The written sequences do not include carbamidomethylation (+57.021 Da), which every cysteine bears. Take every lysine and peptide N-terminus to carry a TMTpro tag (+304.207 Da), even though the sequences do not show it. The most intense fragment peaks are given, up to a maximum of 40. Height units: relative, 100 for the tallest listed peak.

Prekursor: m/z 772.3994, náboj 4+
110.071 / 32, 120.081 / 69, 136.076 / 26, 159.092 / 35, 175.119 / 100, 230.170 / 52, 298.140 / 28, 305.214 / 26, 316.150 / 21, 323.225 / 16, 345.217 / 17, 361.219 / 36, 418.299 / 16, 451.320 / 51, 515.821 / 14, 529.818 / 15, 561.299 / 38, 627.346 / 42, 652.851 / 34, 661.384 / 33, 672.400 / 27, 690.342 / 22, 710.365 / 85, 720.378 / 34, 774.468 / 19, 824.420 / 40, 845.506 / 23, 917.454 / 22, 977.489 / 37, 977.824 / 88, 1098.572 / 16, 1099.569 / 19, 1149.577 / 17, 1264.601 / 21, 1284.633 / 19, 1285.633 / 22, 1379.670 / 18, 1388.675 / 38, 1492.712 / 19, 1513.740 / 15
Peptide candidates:
1. LRDLQGAMDDLDADMKEAESVR (almost certain, 99%)
Modified residues: only the fixed ones
Elemental formula: C116[13C]14H218N32[15N]4O45S2
Calculated mass: 3085.5669 Da
Precursor mass error: +0.5 ppm
Matched intensity: 46%
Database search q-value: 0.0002
Protein's organism: Homo sapiens
Residues whose order the peaks leave open: R2-D3, L4-A7, M8-D9, L11-D12, A13-D14, M15-K16, A18-E19, S20-V21
Assignments: y1 at 175.12, b10++ at 710.37, y8++ at 627.35, b12++ at 824.42, y5 at 561.30, y3 at 361.22, y10++ at 720.38, b9++ at 652.85, internal ESV-H2O at 298.14, b3-NH3 at 672.40, tag ion at 305.21, b14++ at 917.45, y6 at 690.34, internal ESV at 316.15, b3++ at 345.22, b1 at 418.30, b7++ at 529.82

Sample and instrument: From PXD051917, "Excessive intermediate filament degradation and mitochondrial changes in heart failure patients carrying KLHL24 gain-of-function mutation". The sample was obtained from Homo sapiens. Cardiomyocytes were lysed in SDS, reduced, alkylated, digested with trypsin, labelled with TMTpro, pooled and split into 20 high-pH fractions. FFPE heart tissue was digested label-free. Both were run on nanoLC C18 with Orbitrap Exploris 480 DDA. Proteolysis: trypsin. Fragmentation by HCD; spectra measured on Orbitrap Exploris 480.